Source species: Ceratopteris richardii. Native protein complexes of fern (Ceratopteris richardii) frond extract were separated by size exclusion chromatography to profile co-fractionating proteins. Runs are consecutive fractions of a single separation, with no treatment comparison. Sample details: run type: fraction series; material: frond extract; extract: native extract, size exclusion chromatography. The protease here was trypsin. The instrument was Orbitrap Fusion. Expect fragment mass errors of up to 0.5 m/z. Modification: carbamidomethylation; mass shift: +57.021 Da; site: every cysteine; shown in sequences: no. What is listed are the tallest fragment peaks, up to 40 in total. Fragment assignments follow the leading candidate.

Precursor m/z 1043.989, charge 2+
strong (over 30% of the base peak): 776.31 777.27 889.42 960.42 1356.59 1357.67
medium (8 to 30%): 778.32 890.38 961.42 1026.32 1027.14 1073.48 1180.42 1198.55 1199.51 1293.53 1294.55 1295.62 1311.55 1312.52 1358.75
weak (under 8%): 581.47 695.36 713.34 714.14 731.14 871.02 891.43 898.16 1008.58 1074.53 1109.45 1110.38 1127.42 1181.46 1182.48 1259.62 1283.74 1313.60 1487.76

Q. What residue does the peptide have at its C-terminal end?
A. Arginine [R].

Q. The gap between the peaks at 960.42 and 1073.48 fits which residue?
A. The separation is 113.06, consistent with leucine or isoleucine (L/I) at residue mass 113.08.

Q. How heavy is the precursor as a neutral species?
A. A neutral mass of 2085.963 Da follows from (m/z − 1.00728) × 2.

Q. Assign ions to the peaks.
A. 776.31 y6+, 889.42 y7+ +L, 960.42 y8+ +A, 1073.48 y9+ +L, 1259.62 y10+ +W, 1356.59 y11+ +P, 1487.76 y12+ +M, 898.16 y15++ +YGS, 731.14 b6+, 1127.42 b9+ +PWL, 1198.55 b10+ +A, 1311.55 b11+ +L, 713.34 b6-H2O+, 1109.45 b9-H2O+, 1180.42 b10-H2O+, 1293.53 b11-H2O+, 777.27 y6+ M+1, 890.38 y7+ M+1, 961.42 y8+ M+1, 1074.53 y9+ M+1, 1110.38 b9-H2O+ M+1, 1294.55 b11-H2O+ M+1, 1312.52 b11+ M+1, 1357.67 y11+ M+1

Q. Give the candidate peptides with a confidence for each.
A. EYYGSMPWLALPFQDNR, 99%

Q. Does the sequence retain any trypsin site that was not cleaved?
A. Count: 0.

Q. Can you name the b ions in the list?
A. b6, b9, b10 and b11.